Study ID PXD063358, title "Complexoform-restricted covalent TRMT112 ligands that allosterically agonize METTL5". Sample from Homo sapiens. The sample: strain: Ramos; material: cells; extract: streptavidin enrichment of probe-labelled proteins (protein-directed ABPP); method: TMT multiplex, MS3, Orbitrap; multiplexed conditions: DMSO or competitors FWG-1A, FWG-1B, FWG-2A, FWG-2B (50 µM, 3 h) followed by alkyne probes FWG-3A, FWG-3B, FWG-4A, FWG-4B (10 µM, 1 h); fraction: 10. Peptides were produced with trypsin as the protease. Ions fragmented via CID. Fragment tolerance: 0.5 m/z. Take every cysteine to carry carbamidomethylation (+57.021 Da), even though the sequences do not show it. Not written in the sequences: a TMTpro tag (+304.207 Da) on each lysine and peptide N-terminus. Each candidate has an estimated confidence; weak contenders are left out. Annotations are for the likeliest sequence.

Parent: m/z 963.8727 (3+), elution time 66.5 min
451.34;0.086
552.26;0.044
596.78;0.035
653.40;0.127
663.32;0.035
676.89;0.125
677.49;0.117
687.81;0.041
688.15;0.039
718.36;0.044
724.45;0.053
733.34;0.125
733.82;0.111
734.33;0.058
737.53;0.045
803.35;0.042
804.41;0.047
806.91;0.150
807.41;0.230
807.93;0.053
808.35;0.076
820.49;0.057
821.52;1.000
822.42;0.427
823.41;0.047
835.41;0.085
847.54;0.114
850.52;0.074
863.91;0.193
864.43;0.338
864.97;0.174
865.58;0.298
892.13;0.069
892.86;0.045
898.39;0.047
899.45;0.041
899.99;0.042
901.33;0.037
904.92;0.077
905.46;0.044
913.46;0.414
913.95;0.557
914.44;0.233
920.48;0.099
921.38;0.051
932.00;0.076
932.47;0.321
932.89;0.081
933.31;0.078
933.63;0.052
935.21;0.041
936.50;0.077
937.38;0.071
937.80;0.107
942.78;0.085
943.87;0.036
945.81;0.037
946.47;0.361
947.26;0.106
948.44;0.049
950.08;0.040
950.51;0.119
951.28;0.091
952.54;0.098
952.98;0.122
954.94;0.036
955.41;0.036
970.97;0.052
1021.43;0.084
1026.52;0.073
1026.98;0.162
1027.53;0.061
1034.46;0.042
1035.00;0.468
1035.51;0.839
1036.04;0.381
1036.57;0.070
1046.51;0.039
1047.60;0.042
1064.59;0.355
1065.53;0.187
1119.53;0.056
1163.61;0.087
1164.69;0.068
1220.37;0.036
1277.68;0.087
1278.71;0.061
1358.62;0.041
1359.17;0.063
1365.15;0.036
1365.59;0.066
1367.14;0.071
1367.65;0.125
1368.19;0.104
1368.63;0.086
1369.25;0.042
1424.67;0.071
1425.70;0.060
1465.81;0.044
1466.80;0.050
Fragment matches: y1 at 451.34 | y2 at 552.26 | y3 at 653.40 | y4 at 724.45 | y5 at 821.52 | y6 at 950.51 | y7 at 1064.59 | y8 at 1163.61 | y9 at 1277.68 | y10 at 1424.67 | b1 at 737.53 | b2 at 850.52 | b6^2 at 676.89 | b7 at 1465.81 | b7^2 at 733.34 | b8^2 at 807.41 | b9^2 at 864.43 | b10^2 at 913.95 | b12^2 at 1035.51 | b16^2 at 1220.37 | y7-NH3 at 1047.60 | y5 isotope at 822.42 | y7 isotope at 1065.53 | y8 isotope at 1164.69 | y9 isotope at 1278.71 | y10 isotope at 1425.70
Interpretation: KINNNCIFNVNEPATTK, 0.99
Modified residues: only the fixed ones
Calculated mass: 2888.6000 Da
Mass error: -1.3 ppm
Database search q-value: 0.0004
Species: Homo sapiens
Measured neutral mass: 2888.596 Da